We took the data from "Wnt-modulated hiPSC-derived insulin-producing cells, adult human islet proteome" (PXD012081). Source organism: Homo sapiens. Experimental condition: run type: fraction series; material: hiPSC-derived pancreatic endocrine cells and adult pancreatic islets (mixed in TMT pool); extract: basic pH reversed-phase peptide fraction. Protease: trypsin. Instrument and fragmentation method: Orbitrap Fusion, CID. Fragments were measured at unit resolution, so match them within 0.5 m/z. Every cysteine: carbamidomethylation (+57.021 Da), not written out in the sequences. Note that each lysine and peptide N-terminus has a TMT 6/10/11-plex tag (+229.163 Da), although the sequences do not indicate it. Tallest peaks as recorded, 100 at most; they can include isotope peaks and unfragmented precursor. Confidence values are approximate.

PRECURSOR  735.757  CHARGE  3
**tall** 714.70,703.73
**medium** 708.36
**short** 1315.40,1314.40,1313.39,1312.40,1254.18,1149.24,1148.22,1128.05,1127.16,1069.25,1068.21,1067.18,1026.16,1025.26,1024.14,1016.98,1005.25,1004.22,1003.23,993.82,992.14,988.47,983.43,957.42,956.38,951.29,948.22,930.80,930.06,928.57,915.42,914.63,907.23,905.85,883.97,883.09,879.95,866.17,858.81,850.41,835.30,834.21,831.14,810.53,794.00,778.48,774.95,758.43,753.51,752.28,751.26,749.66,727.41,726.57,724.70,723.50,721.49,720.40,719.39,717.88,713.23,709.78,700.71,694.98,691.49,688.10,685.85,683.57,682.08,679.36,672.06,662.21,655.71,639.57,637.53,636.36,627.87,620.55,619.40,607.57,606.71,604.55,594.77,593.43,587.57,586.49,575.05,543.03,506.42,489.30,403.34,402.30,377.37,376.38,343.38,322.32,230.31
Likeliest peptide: M[+15.9949]EIATKEPMNPIK - probable
Chemical formula: C89[13C]12H172N19[15N]3O27S2 | Calculated mass: 2204.2517 Da | Intensity explained: 13% | Backbone bonds with an ion: 6 of 12 | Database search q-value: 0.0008 | Protein match: Inorganic pyrophosphatase 2, mitochondrial (PPA2, Q9H2U2) | Protein's organism: Homo sapiens | Neutral mass: 2204.249 Da | Order taken from the database: M1-I3, A4-T5, K6-E7, P8-M9, P11-I12
Labelled peaks:
y8^2+: 708.36
y4: 700.71
y6: 928.57
b7^2+: 639.57
b10^2+: 810.53
y3: 586.49
y10^2+: 794.00
y1: 376.38
y3 isotope: 587.57